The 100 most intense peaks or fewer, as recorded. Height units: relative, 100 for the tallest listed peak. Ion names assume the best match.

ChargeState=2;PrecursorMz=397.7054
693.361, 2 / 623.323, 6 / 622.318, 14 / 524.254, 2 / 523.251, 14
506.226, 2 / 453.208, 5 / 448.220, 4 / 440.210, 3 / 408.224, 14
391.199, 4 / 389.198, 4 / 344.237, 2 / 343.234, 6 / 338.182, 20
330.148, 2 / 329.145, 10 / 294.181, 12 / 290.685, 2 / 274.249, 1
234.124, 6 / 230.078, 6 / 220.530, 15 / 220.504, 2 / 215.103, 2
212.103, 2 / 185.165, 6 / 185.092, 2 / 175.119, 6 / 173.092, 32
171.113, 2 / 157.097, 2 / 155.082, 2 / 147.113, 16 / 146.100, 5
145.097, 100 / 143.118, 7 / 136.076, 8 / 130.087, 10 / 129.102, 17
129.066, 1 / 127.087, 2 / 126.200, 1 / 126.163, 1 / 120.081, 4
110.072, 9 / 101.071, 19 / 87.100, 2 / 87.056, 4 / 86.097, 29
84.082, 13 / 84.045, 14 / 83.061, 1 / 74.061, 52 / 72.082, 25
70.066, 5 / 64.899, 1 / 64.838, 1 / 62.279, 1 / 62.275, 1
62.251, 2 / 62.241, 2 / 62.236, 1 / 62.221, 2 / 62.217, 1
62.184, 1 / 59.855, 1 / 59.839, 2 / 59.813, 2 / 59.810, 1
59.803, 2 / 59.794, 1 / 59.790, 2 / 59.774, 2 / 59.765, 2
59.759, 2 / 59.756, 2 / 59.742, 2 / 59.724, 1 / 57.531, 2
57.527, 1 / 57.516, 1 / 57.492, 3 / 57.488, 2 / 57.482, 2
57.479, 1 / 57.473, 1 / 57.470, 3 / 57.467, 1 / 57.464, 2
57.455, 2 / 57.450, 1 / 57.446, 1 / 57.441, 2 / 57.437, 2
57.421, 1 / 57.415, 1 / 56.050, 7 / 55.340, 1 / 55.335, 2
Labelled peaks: 147.11 y1; 294.18 y2; 408.22 y3; 523.25 y4; 622.32 y5; 693.36 y6; 173.09 b2; 129.10 y1-H2O; 130.09 y1-NH3; 391.20 y3-NH3; 506.23 y4-NH3; 155.08 b2-H2O; 74.06 a1; 145.10 a2; 143.12 int. AV-CO; 171.11 int. AV; 215.10 int. VD; 230.08 int. DN; 329.15 int. VDN; 72.08 imm V; 84.08 imm K-NH3; 87.06 imm N; 120.08 imm F; 146.10 a2 iso1; 330.15 int. VDN iso1; 524.25 y4 iso1; 623.32 y5 iso1
Suggested sequence: TAVDNFK [0.99]
Formula: C35H55N9O12; Calculated mass: 793.3970 Da; Precursor error: -1.0 ppm; Protein's organism: Drosophila melanogaster; Residues the ladder does not order: none

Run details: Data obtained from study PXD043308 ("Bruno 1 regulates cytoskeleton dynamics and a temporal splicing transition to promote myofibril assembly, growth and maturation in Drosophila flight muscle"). Organism(s): Drosophila melanogaster. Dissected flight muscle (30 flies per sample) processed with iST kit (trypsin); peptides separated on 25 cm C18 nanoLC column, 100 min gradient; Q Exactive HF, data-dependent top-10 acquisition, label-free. Digestion was done with trypsin. The measurements used Q Exactive HF as the mass spectrometer and HCD for fragmentation.